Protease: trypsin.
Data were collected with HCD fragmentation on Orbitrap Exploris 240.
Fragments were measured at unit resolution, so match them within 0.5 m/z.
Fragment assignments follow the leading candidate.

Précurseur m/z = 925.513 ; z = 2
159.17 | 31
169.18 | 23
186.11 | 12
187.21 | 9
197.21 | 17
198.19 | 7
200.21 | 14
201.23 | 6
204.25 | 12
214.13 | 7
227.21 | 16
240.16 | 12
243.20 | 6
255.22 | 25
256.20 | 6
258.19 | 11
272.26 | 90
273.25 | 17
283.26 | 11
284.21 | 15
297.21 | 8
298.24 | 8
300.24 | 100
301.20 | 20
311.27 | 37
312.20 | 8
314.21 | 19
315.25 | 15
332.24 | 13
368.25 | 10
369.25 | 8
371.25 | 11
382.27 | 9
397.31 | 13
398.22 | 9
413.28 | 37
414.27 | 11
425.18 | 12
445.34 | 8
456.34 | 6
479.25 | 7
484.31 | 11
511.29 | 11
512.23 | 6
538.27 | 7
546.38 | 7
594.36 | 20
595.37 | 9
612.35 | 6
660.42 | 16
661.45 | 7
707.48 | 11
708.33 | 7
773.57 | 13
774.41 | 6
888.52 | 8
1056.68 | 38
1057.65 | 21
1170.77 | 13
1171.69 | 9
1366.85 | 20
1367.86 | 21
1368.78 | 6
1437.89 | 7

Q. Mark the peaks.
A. y2-H2O = 186.11; y2 = 204.25; a2 = 272.26; b2-NH3 = 283.26; b2 = 300.24; y3-H2O = 314.21; y3 = 332.24; b3 = 413.28; b3 iso1 = 414.27; y4 = 445.34; a4 = 456.34; b4 = 484.31; y5 = 546.38; y6 = 660.42; y6 iso1 = 661.45; y7 = 773.57; y7 iso1 = 774.41; y8 = 888.52; y10 = 1056.68; y10 iso1 = 1057.65; y11 = 1170.77; y11 iso1 = 1171.69; y13 = 1366.85; y13 iso1 = 1367.86; y14 = 1437.89

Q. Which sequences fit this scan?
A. {"WLLAPVNPADINTIQGK": 0.99}

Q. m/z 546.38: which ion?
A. mz=546.38; ion=y5; description=the last 5 residues (TIQGK), charge 1+

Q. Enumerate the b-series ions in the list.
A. b2, b3 and b4.

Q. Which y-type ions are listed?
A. y2, y3, y4, y5, y6, y7, y8, y10, y11, y13 and y14.

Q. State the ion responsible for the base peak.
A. What appears at m/z 300.24 is b2, namely the first 2 residues (WL), charge 1+.